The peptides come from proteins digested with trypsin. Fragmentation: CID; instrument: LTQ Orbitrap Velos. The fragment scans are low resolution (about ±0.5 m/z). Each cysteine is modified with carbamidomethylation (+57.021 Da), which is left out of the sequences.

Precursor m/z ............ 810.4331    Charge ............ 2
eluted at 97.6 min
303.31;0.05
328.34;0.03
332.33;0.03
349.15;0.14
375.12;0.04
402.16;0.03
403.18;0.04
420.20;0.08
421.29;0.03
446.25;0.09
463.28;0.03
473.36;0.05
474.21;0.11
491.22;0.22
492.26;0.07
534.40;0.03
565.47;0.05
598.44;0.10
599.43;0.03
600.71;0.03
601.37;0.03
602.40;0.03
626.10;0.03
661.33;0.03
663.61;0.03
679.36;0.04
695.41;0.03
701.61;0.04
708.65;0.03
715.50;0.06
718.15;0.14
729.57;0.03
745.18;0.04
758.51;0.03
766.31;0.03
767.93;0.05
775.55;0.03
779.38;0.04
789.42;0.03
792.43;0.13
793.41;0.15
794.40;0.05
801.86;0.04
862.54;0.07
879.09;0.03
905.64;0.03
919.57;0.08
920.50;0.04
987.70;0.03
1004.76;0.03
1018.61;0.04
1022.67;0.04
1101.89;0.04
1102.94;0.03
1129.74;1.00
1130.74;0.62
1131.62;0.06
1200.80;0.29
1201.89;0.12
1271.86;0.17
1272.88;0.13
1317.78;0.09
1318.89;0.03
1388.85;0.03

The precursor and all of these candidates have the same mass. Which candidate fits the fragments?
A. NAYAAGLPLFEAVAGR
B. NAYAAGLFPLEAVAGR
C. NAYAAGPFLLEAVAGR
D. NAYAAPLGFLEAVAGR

D fits best. Matched b and y ions per candidate: 19 for A, 19 for B, 19 for C and 22 for D.

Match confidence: confident, 99%
Marked peaks: 303.31 y3, 332.33 b3-NH3, 349.15 b3, 402.16 b4-H2O, 403.18 b4-NH3, 420.20 b4, 421.29 b4 M+1, 463.28 a5, 474.21 b5-NH3, 491.22 b5, 492.26 b5 M+1, 565.47 y11(2+), 602.40 y6, 715.50 y7, 718.15 y14(2+), 758.51 b8, 862.54 y8, 905.64 b9, 919.57 y9, 920.50 y9 M+1, 1018.61 b10, 1129.74 y11, 1130.74 y11 M+1, 1200.80 y12, 1201.89 y12 M+1, 1271.86 y13, 1272.88 y13 M+1, 1317.78 b13, 1318.89 b13 M+1, 1388.85 b14